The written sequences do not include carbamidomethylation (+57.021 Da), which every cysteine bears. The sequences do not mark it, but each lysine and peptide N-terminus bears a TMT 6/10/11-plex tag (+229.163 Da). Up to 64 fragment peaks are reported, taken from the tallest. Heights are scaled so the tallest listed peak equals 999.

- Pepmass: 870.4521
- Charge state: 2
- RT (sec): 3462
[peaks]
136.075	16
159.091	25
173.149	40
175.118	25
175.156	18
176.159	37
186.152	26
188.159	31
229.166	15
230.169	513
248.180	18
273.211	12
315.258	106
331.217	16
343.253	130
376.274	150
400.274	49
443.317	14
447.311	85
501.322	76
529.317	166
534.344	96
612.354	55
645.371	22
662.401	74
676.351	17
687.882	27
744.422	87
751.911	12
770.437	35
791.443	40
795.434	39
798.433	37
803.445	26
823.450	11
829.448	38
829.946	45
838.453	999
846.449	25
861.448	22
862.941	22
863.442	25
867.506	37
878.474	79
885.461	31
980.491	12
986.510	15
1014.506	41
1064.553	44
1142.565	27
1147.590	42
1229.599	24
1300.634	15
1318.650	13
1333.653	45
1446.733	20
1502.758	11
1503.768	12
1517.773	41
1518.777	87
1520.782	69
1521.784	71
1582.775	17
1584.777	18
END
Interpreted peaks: Imm-W at 159.091, cleaved tag at 230.169, a1 at 315.258, b1 at 343.253, y1 at 376.274, b2 at 400.274, y2 at 447.311, a3 at 501.322, b3 at 529.317, y3 at 534.344, b4-CH4SO at 612.354, y4-NH3 at 645.371, y4 at 662.401, b4 at 676.351, y5 at 791.443, b5-CH4SO at 798.433, precursor-CH4SO²⁺ at 838.453, precursor-H2O²⁺ at 861.448, y6 at 878.474, b6-CH4SO at 885.461, b7-CH4SO at 1014.506, y7 at 1064.553, b8-CH4SO at 1142.565, y8-CH4SO at 1147.590, b9-CH4SO at 1229.599, b10-CH4SO at 1300.634, y10-CH4SO at 1333.653
Top candidate: LGEM(+15.99)WSEQSAK (0.99)
Molecular formula: C70[13C]8H124N16[15N]2O24S
Theoretical neutral mass: 1738.8966 Da
Precursor mass error: -4.0 ppm
Share of listed intensity explained: 73%
Cleavages seen: 10 of 10
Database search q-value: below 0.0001
Protein: High mobility group protein B2 (Hmgb2, P30681)
Neutral mass: 1738.890 Da
Order taken from the database: none

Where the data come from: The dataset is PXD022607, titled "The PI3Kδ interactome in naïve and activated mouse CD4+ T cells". The biological source of the sample is Mus musculus. The proteins underwent trypsin digestion. Fragmentation by HCD; spectra measured on Q Exactive Plus.